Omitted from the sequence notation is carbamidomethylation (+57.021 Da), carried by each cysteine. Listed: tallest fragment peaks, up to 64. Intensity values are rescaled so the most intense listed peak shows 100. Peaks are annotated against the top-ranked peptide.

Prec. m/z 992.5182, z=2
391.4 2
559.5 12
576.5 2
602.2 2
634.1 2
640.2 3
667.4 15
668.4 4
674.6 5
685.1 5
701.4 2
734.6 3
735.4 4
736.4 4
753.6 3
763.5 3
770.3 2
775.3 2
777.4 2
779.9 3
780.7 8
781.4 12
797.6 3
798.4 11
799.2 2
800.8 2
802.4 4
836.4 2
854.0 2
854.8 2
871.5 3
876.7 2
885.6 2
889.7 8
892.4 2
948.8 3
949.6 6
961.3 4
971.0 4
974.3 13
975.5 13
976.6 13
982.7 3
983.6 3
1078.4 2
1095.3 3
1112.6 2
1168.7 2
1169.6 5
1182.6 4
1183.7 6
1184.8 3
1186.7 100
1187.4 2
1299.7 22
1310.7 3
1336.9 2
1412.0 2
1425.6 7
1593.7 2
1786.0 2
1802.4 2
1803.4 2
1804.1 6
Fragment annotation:
| m/z | ion |
|---|---|
| 391.4 | y3+ |
| 559.5 | y5+ |
| 667.4 | b5-H2O+ |
| 674.6 | y6+ |
| 685.1 | b5+ |
| 770.3 | a6+ |
| 780.7 | b6-H2O+ or y14++ |
| 781.4 | b6-NH3+ |
| 798.4 | b6+ |
| 802.4 | y7+ |
| 871.5 | y8-H2O+ |
| 889.7 | y8+ |
| 1078.4 | b9-NH3+ |
| 1168.7 | y11-H2O+ |
| 1169.6 | y11-NH3+ |
| 1182.6 | b10+ |
| 1186.7 | y11+ |
| 1299.7 | y12+ |
| 1310.7 | b11+ |
| 1425.6 | b12+ |
| 1593.7 | b14+ |
| 1804.1 | b16+ |
Proposed peptide: EFFNFLPLSSQDPAPIR(+6), 0.99
Mods: a heavy SILAC label on R17 | Formula: C87[13C]6H136N22O26 | Bond coverage: 8 of 16 | Source protein: Propionyl-CoA carboxylase beta chain, mitochondrial (Pccb, Q99MN9) | Residues: 275-291 | Protein's organism: Mus musculus | Measured neutral mass: 1983.022 Da | Residues whose order the peaks leave open: E1-F5, P7-S9, P13-A14, P15-I16

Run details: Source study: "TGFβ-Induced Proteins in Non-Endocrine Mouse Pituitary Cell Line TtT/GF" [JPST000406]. Species of origin: Mus musculus. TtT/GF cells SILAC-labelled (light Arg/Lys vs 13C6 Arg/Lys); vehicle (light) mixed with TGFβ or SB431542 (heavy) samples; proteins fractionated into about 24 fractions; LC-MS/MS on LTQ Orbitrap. Sample details: strain: TtT/GF; material: cultured cells; silac mix: vehicle (light) and SB431542 TGFβ receptor I inhibitor (heavy); fraction: fraction 3. Proteolysis was carried out with trypsin. Note that the instrument was LTQ Orbitrap. The fragment scans are low resolution (about ±0.5 m/z).